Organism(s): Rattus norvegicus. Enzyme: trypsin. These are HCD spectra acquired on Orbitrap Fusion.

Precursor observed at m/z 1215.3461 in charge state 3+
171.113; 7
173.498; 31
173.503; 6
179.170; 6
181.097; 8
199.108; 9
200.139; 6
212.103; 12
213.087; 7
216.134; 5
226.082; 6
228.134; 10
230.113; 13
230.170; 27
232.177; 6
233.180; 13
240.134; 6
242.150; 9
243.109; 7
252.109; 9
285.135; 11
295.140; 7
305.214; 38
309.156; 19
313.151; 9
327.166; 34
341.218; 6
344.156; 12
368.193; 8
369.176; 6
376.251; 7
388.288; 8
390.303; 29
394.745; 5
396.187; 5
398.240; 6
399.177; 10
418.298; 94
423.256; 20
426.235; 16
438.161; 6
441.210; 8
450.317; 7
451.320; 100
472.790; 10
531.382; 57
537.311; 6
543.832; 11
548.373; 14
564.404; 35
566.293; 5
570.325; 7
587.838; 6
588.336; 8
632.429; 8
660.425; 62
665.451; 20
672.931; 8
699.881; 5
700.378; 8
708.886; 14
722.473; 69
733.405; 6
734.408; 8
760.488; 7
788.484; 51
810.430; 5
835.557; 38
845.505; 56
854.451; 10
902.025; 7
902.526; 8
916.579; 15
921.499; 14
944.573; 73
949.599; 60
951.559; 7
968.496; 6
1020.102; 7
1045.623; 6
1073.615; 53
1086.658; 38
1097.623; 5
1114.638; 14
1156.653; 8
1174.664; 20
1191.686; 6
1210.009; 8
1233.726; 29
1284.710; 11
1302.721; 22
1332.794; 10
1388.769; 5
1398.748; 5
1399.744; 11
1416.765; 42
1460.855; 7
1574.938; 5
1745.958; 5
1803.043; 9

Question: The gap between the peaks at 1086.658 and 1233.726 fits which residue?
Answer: It works out to 147.068, which fits phenylalanine (F) (residue mass 147.068).

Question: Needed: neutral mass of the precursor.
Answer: That works out to 3643.016 Da: (m/z − 1.00728) × 3.

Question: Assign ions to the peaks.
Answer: 451.320 y1+; 564.404 y2+; 665.451 y3+; 722.473 y4+; 835.557 y5+; 949.599 y6+; 1086.658 y7+; 543.832 y7++; 1233.726 y8+; 1332.794 y9+; 1460.855 y10+; 1803.043 y14+; 902.025 y14++; 951.559 y15++; 1114.638 y18++; 418.298 b1+; 531.382 b2+; 660.425 b3+; 788.484 b4+; 845.505 b5+; 944.573 b6+; 1073.615 b7+; 1174.664 b8+; 1302.721 b9+; 1416.765 b10+; 1156.653 b8-H2O+; 1284.710 b9-H2O+; 1398.748 b10-H2O+; 1399.744 b10-NH3+; 390.303 a1+; 632.429 a3+; 760.488 a4+; 916.579 a6+; 1045.623 a7+; 1388.769 a10+; 171.113 internal LG; 181.097 internal PT-H2O; 199.108 internal PT; 200.139 internal QV-CO; 212.103 internal NP; 228.134 internal QV; 230.113 internal TQ; 242.150 internal LQ; 243.109 internal QN; 252.109 internal HN; 285.135 internal FH; 295.140 internal NPT-H2O; 309.156 internal PTQ-H2O; 313.151 internal NPT; 327.166 internal PTQ; 341.218 internal LQV; 344.156 internal TQN; 399.177 internal FHN; 426.235 internal PTQV; 441.210 internal TQNP; 305.214 tag ion; 902.526 y14++ M+1

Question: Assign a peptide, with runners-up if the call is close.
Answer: [+304.2071]-LLEQGVETQNPTQVGTALQVFHNLGTLK[+304.2071], probability 99%

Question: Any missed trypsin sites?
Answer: Zero.

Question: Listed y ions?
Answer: y1, y2, y3, y4, y5, y6, y7, y8, y9, y10, y14, y15 and y18.

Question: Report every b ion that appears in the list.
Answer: b1, b2, b3, b4, b5, b6, b7, b8, b9 and b10.